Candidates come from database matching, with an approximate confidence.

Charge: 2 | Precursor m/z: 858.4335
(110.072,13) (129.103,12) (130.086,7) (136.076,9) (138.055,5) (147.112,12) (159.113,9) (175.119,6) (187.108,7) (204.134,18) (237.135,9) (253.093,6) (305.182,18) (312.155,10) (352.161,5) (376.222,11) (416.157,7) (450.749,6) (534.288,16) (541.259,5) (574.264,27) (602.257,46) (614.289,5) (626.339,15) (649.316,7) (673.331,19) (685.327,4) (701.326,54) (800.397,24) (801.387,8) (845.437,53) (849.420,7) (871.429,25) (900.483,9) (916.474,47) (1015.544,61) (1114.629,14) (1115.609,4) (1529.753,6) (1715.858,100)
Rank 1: SVYDHVVAPVDSAATGK
Probability: 99%
Modifications: none
Theoretical neutral mass: 1714.8526 Da
Error: -0.1 ppm
Explained intensity: 91%
Bond coverage: 12 of 16
Source protein: Small GTP-binding protein Rab11 (Tb08.29H22.590, D6XLG8)
Measured neutral mass: 1714.852 Da
Stretches of unproven order: S1-V2, Y3-D4, P9-V10, S12-A13
Ion assignments:
precursor 1715.858
y11 1015.544
b6 701.326
y9 845.437
y10 916.474
b5 602.257
a5 574.264
b8 871.429
b7 800.397
a6 673.331
y3 305.182
y2 204.134
y6 534.288
y13++ 626.339
Imm-H 110.072
y1 147.112
y1-H2O 129.103
y4 376.222
int. PVD 312.155
a2 159.113
Imm-Y 136.076
int. HV 237.135
y7 649.316
y1-NH3 130.086
b2 187.108
int. YDH 416.157
int. DH 253.093
y15 1529.753
int. DHV 352.161
int. PVDSAA 541.259

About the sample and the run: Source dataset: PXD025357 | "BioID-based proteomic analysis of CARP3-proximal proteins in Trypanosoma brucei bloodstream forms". This one is from Trypanosoma brucei. Recorded for this sample: material: cells; time: bloodstream form. Protease used: trypsin. The spectra were recorded on Q Exactive. Charge deconvolution was applied to those fragments whose charge was readable.